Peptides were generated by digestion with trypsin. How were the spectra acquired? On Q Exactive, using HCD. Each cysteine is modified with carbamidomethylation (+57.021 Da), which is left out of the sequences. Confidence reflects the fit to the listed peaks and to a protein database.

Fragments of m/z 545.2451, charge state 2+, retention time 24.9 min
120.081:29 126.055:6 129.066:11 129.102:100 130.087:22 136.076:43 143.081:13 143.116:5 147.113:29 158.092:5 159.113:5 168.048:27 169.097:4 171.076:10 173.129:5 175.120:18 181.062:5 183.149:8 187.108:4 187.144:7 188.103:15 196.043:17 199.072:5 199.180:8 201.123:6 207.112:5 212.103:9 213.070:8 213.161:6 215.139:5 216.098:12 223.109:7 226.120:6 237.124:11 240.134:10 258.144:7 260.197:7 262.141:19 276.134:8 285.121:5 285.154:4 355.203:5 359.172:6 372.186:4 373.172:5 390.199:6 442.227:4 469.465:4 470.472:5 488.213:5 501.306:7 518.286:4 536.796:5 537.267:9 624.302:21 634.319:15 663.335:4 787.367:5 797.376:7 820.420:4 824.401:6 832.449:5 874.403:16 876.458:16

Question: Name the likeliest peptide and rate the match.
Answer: NTSYSFQDK
Est. probability: 99%
Not ruled out: none

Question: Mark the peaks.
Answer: 120.08 = immonium F, 129.10 = y1-H2O, 130.09 = y1-NH3, 136.08 = immonium Y, 147.11 = y1, 188.10 = a2, 199.07 = b2-NH3, 216.10 = b2, 262.14 = y2, 285.12 = b3-H2O, 372.19 = y3-H2O, 373.17 = y3-NH3, 390.20 = y3, 537.27 = y4, 624.30 = y5, 787.37 = y6, 874.40 = y7

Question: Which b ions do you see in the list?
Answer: b2.

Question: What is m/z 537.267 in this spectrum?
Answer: That's y4 at m/z 537.267, in other words the last 4 residues (FQDK), charge 1+.